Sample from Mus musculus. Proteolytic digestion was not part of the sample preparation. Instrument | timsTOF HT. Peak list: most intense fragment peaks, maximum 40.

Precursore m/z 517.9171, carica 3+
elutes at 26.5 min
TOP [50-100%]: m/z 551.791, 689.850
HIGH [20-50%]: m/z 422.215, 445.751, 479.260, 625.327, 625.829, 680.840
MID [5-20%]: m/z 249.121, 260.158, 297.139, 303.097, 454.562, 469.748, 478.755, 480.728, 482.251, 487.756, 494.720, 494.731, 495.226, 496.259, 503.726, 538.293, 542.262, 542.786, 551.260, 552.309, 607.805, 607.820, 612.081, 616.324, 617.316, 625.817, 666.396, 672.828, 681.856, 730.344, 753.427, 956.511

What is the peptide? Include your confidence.
[Acetyl]-MEFPDHSRHLLQ
How sure: high
Next best: none

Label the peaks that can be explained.
260.158 y2, 666.396 y5, 753.427 y6, 445.751 y7++, 551.791 y9++, 625.327 y10++, 689.850 y11++, 303.097 b2, 542.786 y9-H2O++, 616.324 y10-H2O++, 680.840 y11-H2O++, 625.829 y10++ 13C

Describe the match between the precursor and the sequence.
The calculated m/z is 517.9173, so the error is -0.3 ppm.